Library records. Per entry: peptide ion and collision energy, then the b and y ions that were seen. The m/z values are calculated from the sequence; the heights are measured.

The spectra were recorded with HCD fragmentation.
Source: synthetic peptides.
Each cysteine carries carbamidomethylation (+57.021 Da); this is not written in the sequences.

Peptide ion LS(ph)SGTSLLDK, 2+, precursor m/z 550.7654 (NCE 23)
147.113 22 (y1+)
262.140 32 (y2+)
281.090 60 (b2+)
375.224 20 (y3+)
488.308 9 (y4+)
494.223 7 (y9++)
575.340 24 (y5+)
676.388 16 (y6+)
733.409 44 (y7+)
820.441 100 (y8+)
987.439 57 (y9+)

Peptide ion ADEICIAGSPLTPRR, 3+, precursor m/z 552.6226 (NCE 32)
175.119 4 (y1+)
187.071 19 (b2+)
316.114 25 (b3+)
370.232 6 (y6++)
413.748 3 (y7++)
428.273 2 (y3+)
429.198 3 (b4+)
442.259 20 (y8++)
477.778 44 (y9++)
534.320 34 (y10++)
589.229 2 (b5+)
614.335 100 (y11++)
670.877 25 (y12++)
735.398 12 (y13++)
739.457 3 (y6+)
792.912 6 (y14++)
883.511 2 (y8+)
954.548 3 (y9+)

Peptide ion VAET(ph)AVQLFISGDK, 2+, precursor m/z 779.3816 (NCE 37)
147.113 29 (y1+)
171.113 56 (b2+)
300.155 11 (b3+)
319.161 25 (y3+)
406.193 100 (y4+)
519.277 46 (y5+)
666.346 59 (y6+)
779.430 65 (y7+)
907.488 62 (y8+)
1006.557 40 (y9+)
1077.594 14 (y10+)

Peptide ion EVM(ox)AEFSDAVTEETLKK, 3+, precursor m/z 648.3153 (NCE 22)
147.113 2 (y1+)
229.118 9 (b2+)
376.154 4 (b3+)
424.740 3 (y7++)
474.274 1 (y8++)
509.793 2 (y9++)
567.306 3 (y10++)
610.822 20 (y11++)
684.356 72 (y12++)
747.425 2 (y6+)
748.878 49 (y13++)
784.396 100 (y14++)
848.472 6 (y7+)
857.914 35 (y15++)
947.541 1 (y8+)

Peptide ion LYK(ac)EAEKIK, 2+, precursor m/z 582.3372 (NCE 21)
147.113 32 (y1+)
277.155 23 (b2+)
388.292 19 (y3+)
444.263 70 (y7++)
447.260 60 (b3+)
525.795 87 (y8++)
576.303 19 (b4+)
717.414 62 (y6+)
776.383 20 (b6+)
887.520 100 (y7+)
1017.562 50 (b8+)

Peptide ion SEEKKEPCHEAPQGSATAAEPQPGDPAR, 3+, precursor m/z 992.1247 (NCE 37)
175.119 15 (y1+)
217.082 12 (b2+)
343.209 100 (y3+)
346.124 4 (b3+)
419.214 2 (y8++)
474.219 2 (b4+)
515.257 2 (y5+)
563.253 4 (b9++)
602.314 4 (b5+)
612.310 26 (y6+)
627.775 4 (b10++)
663.293 8 (b11++)
684.331 2 (y14++)
731.357 12 (b6+)
740.369 4 (y7+)
775.849 2 (b13++)
825.398 2 (y17++)
837.421 62 (y8+)
847.876 2 (b15++)
883.394 3 (b16++)
966.464 9 (y9+)
969.437 2 (b18++)
1004.955 2 (b19++)
1037.501 17 (y10+)
1069.476 2 (b20++)
1108.538 11 (y11+)
1125.499 3 (b9+)
1209.586 9 (y12+)
1254.542 5 (b10+)
1280.623 6 (y13+)
1325.579 9 (b11+)
1367.655 2 (y14+)
1424.676 8 (y15+)
1552.735 2 (y16+)
1649.788 7 (y17+)